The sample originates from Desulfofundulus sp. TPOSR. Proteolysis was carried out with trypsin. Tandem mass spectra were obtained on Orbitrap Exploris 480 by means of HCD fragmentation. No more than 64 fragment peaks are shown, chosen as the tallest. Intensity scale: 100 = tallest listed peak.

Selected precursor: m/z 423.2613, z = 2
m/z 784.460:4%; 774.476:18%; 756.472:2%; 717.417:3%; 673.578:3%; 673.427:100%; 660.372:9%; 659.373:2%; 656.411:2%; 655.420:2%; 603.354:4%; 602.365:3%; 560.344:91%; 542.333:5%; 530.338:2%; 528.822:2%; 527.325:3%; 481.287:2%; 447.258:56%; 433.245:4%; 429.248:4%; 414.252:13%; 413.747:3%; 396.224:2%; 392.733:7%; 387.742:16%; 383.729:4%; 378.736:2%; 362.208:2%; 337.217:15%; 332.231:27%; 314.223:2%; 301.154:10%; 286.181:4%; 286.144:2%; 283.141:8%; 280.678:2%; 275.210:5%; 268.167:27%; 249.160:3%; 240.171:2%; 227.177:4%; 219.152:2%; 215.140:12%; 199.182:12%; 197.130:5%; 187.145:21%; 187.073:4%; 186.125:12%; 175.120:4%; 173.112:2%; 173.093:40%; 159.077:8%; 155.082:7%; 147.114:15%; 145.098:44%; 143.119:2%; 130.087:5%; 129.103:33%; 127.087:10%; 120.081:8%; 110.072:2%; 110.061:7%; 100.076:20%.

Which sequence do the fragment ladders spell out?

The 2+ precursor ion, m/z 423.2613, has neutral mass 844.508 Da.

The y ions, taken from the C-terminus, build up from water plus a proton (19.018):
y1 147.114: +128.096 = K
y2 275.210: +128.096 = K
y3 332.231: +57.021 = G
y4 447.258: +115.027 = D
y5 560.344: +113.086 = L/I
y6 673.427: +113.083 = L/I
y7 774.476: +101.049 = T
Beyond the last y ion, up to the whole peptide (MH+): 71.04 = A

b ladder from the N-terminus, baseline proton = 1.007:
b2 173.093: +172.086 = a gap consistent with A + T
b3 286.181: +113.088 = L/I

The matched peptide is ATLIDGKK, calculated mass 844.502 Da. The mass differences alone cannot distinguish L from I.

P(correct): 0.99
Ions assigned: 147.114 (y1), 275.210 (y2), 332.231 (y3), 447.258 (y4), 560.344 (y5), 280.678 (y5^2), 673.427 (y6), 337.217 (y6^2), 774.476 (y7), 387.742 (y7^2), 173.093 (b2), 286.181 (b3), 129.103 (y1-H2O), 130.087 (y1-NH3), 429.248 (y4-H2O), 542.333 (y5-H2O), 655.420 (y6-H2O), 756.472 (y7-H2O), 378.736 (y7-H2O^2), 155.082 (b2-H2O), 268.167 (b3-H2O), 145.098 (a2), 414.252 (prec-H2O^2), 186.125 (internal-GK), 187.145 (internal-TL-CO), 197.130 (internal-TL-H2O), 199.182 (internal-LI-CO), 215.140 (internal-TL), 227.177 (internal-LI), 286.144 (internal-IDG), 301.154 (internal-DGK)